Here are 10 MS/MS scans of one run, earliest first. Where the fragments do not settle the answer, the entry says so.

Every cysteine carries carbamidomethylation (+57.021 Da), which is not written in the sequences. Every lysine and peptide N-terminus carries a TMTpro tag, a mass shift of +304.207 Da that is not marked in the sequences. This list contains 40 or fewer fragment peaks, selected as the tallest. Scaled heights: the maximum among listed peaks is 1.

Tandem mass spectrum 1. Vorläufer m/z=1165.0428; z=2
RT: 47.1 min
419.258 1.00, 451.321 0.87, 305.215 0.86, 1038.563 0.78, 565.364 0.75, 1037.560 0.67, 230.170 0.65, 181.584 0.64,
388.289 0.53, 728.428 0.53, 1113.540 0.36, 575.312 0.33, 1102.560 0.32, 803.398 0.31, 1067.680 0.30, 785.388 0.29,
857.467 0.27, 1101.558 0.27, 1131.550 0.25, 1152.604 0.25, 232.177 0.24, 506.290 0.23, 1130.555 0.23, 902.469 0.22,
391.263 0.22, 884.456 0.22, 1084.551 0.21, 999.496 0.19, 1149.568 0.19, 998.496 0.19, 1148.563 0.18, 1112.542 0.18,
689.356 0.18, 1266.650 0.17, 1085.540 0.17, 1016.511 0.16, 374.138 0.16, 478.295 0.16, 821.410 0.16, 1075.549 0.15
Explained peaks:
* 451.321 = y1
* 565.364 = y2
* 728.428 = y3
* 857.467 = y4
* 1101.558 = y6
* 419.258 = b1
* 506.290 = b2
* 1037.560 = y6-CH4SO
* 575.312 = b3-H3PO4
* 689.356 = b4-H3PO4
* 803.398 = b5-H3PO4
* 902.469 = b6-H3PO4
* 1016.511 = b7-H3PO4
* 1130.555 = b8-H3PO4
* 391.263 = a1
* 478.295 = a2
* 374.138 = internal PM[Oxidation]E
* 305.215 = whole tag
* 1038.563 = y6-CH4SO isotope
* 1102.560 = y6 isotope
* 1131.550 = b8-H3PO4 isotope
Candidate peptides: {"NSS[Phospho]NNVNNPM[Oxidation]EYNK": "98%"}

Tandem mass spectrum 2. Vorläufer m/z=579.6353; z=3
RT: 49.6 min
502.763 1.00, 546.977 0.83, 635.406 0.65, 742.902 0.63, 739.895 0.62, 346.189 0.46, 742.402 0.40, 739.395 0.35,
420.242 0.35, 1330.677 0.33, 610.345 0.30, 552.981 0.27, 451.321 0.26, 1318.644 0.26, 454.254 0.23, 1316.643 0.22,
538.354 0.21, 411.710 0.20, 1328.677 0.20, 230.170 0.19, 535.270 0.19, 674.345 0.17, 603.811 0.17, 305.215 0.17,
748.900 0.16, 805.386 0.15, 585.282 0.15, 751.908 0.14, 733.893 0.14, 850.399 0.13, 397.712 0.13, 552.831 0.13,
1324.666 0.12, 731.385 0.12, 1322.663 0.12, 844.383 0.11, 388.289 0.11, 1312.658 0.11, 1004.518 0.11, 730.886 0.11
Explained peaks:
* 451.321 = y1
* 538.354 = y2
* 635.406 = y3
* 420.242 = b1
* 535.270 = b2
* 346.189 = b3^2+
* 411.710 = b4^2+
* 552.831 = y7-H3PO4^2+
* 610.345 = y8-H3PO4^2+
* 674.345 = b3-NH3
* 805.386 = b4-NH3
* 1004.518 = b6-H3PO4
* 502.763 = b6-H3PO4^2+
* 546.977 = precursor-H3PO4^3+
* 305.215 = whole tag
Candidate peptides: {"DDRMIS[Phospho]PSK": "99%"}

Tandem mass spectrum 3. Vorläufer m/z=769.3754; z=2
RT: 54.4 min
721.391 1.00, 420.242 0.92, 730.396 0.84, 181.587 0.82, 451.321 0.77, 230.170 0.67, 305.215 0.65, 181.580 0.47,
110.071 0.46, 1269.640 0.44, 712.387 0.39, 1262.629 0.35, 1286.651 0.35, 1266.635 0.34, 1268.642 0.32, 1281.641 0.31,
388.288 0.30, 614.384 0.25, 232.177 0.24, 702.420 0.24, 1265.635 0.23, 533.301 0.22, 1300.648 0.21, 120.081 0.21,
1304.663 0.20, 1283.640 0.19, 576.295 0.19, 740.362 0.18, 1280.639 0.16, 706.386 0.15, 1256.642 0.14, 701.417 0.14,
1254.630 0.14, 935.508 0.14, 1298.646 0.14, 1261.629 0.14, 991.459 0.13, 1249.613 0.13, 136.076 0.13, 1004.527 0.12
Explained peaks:
* 451.321 = y1
* 614.384 = y2
* 701.417 = y3
* 420.242 = b1
* 576.295 = b3-H3PO4
* 136.076 = Y immonium
* 305.215 = whole tag
Candidate peptides: {"DSS[Phospho]YSYK": "45%", "DS[Phospho]SYSYK": "30%", "DSSY[Phospho]SYK": "20%"}
The site of the modification is ambiguous.

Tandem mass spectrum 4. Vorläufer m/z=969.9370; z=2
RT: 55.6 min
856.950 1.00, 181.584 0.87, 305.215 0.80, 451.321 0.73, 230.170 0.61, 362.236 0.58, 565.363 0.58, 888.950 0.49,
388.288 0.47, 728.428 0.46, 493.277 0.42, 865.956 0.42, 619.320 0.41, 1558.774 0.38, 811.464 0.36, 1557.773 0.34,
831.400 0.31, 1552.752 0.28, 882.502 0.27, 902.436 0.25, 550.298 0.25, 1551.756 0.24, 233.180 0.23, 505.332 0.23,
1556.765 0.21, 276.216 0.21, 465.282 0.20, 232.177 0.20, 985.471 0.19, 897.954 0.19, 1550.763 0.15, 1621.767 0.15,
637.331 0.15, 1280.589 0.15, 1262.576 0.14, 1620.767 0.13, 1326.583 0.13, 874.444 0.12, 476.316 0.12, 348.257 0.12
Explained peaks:
* 451.321 = y1
* 565.363 = y2
* 728.428 = y3
* 362.236 = b1
* 493.277 = b2
* 550.298 = b3
* 811.464 = y4-CH4SO
* 882.502 = y5-CH4SO
* 619.320 = b4-H3PO4
* 465.282 = a2
* 305.215 = whole tag
Candidate peptides: {"GMGS[Phospho]M[Oxidation]EAM[Oxidation]YNK": "99%"}

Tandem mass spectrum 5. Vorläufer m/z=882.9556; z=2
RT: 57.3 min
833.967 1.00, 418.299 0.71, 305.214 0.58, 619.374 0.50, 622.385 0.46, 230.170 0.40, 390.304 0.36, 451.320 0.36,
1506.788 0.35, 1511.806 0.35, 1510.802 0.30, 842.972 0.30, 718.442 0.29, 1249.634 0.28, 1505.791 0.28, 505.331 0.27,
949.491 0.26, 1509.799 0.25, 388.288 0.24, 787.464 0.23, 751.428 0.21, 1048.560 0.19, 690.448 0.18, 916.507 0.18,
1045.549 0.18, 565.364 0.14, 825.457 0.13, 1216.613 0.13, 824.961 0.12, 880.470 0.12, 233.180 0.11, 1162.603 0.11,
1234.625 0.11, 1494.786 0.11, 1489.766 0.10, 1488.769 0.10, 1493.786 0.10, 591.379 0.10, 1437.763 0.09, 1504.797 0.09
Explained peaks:
* 451.320 = y1
* 565.364 = y2
* 622.385 = y3
* 751.428 = y4
* 880.470 = y5
* 418.299 = b1
* 505.331 = b2
* 619.374 = b3
* 718.442 = b4
* 949.491 = y6-H3PO4
* 1048.560 = y7-H3PO4
* 1162.603 = y8-H3PO4
* 1249.634 = y9-H3PO4
* 787.464 = b5-H3PO4
* 916.507 = b6-H3PO4
* 1045.549 = b7-H3PO4
* 1216.613 = b9-H3PO4
* 390.304 = a1
* 591.379 = a3
* 690.448 = a4
* 833.967 = precursor-H3PO4^2+
* 305.214 = whole tag
Candidate peptides: {"LSNVS[Phospho]EEGNK": "99%"}

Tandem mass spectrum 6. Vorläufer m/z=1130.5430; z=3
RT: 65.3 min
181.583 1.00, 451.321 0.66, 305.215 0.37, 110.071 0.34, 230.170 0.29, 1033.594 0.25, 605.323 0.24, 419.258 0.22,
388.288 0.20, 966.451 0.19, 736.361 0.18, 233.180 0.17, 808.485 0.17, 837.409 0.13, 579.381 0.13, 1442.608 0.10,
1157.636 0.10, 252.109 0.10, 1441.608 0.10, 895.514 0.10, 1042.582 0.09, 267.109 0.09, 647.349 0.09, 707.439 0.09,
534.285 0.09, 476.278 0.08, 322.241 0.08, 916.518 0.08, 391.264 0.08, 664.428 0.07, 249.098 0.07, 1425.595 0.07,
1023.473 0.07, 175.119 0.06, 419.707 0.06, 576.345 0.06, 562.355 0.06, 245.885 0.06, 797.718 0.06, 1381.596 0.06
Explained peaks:
* 451.321 = y1
* 579.381 = y2
* 707.439 = y3
* 808.485 = y4
* 895.514 = y5
* 1042.582 = y6
* 647.349 = y8^2+
* 419.258 = b1
* 476.278 = b2
* 605.323 = b3
* 736.361 = b4
* 837.409 = b5
* 966.451 = b6
* 1023.473 = b7
* 1441.608 = b11
* 562.355 = y2-NH3
* 391.264 = a1
* 249.098 = internal EH-H2O
* 252.109 = internal HN
* 267.109 = internal EH
* 110.071 = H immonium
* 305.215 = whole tag
* 1442.608 = b11 isotope
Candidate peptides: {"NGEMTEGSESDVGELQEHNFSTQQK": "99%"}

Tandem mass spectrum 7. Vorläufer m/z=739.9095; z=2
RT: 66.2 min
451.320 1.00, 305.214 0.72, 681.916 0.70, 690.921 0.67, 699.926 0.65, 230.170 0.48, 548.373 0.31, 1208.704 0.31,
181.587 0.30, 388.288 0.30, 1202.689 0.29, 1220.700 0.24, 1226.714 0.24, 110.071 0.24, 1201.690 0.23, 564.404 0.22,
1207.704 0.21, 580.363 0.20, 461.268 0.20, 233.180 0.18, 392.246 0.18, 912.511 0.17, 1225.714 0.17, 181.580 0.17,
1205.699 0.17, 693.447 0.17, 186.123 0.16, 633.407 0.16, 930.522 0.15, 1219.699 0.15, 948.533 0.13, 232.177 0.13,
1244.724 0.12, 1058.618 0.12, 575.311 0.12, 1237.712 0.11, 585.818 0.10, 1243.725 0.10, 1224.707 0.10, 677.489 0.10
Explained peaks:
* 451.320 = y1
* 580.363 = y2
* 693.447 = y3
* 392.246 = b1
* 461.268 = b2-H3PO4
* 575.311 = b3-H3PO4
* 930.522 = b6-H3PO4
* 690.921 = precursor-H3PO4^2+
* 305.214 = whole tag
Candidate peptides: {"SS[Phospho]NIIEK": "95%"}

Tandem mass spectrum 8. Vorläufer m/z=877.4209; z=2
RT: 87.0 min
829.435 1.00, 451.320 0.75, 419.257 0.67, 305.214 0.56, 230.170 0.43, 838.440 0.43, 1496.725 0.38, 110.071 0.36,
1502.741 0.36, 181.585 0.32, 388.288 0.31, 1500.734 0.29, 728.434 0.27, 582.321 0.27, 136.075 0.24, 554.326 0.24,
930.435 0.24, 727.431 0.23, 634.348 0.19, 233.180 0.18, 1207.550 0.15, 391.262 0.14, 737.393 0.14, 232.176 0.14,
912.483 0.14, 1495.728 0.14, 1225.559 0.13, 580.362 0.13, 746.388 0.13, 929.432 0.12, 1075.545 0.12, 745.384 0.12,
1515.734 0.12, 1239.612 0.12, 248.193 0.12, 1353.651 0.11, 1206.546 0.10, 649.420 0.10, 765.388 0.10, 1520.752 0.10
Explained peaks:
* 451.320 = y1
* 580.362 = y2
* 727.431 = y3
* 419.257 = b1
* 582.321 = b2
* 745.384 = b3
* 929.432 = b5-H3PO4
* 391.262 = a1
* 554.326 = a2
* 136.075 = Y immonium
* 305.214 = whole tag
Candidate peptides: {"NYYS[Phospho]DFEK": "99%"}

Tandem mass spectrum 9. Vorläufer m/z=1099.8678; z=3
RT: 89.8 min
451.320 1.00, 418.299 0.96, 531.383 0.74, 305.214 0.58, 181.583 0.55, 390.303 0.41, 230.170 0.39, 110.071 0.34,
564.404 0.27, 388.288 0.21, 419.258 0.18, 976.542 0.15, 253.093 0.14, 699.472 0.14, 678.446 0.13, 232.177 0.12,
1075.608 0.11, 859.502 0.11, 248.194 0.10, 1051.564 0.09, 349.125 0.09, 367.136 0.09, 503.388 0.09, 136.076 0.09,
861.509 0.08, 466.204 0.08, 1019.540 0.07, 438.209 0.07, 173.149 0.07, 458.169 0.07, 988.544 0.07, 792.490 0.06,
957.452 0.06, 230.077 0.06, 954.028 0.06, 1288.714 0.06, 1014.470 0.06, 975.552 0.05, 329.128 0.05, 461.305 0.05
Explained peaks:
* 451.320 = y1
* 564.404 = y2
* 678.446 = y3
* 792.490 = y4
* 418.299 = b1
* 531.383 = b2
* 699.472 = b4
* 859.502 = b5
* 988.544 = b6
* 861.509 = y5-H3PO4
* 975.552 = y6-H3PO4
* 390.303 = a1
* 503.388 = a2
* 230.077 = internal ND
* 253.093 = internal HD
* 329.128 = internal PAC
* 367.136 = internal HDN
* 458.169 = internal PACE
* 466.204 = internal HDNV
* 110.071 = H immonium
* 305.214 = whole tag
Candidate peptides: {"ILPACEENDNSIHDNVVNS[Phospho]NNIK": "50%", "ILPACEENDNS[Phospho]IHDNVVNSNNIK": "35%"}
The site of the modification is ambiguous.

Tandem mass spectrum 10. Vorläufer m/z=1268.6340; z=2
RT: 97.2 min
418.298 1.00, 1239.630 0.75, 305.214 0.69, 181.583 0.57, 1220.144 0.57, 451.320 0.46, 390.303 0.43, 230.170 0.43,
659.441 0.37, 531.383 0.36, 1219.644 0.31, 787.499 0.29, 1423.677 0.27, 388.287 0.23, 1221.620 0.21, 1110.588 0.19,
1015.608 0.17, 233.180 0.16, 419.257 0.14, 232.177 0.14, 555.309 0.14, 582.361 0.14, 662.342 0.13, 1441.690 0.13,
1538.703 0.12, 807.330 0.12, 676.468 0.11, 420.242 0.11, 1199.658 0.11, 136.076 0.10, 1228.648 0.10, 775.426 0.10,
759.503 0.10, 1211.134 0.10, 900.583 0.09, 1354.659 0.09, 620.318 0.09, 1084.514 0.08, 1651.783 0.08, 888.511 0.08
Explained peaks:
* 451.320 = y1
* 582.361 = y2
* 1110.588 = y6
* 1239.630 = y7
* 620.318 = y7^2+
* 1354.659 = y8
* 418.298 = b1
* 531.383 = b2
* 659.441 = b3
* 787.499 = b4
* 900.583 = b5
* 1015.608 = b6
* 1221.620 = y7-H2O
* 1423.677 = y9-H3PO4
* 1538.703 = y10-H3PO4
* 1651.783 = y11-H3PO4
* 1199.658 = b8-H3PO4
* 390.303 = a1
* 759.503 = a4
* 1219.644 = precursor-H3PO4^2+
* 305.214 = whole tag
* 1220.144 = precursor-H3PO4^2+ isotope
Candidate peptides: {"LLQQIDS[Phospho]DERNEEMK": "99%"}

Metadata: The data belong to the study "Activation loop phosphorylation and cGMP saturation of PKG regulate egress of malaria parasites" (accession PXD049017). The sample originates from Plasmodium falciparum 3D7. The sample: strain: 3D7; material: schizonts; treatment: compound 2 for 2 h then washout for 15 min; extract: phosphopeptides (SMOAC TiO2 and Fe-NTA), high pH reversed-phase fraction; tmt mix: PKG-GFP control, pkg T695A and pkg T695E lines (rapamycin treated), 3 biological x 2 technical replicates; fraction: 4. Peptides were generated by digestion with trypsin. Spectra were acquired by HCD fragmentation; the instrument was Orbitrap Eclipse.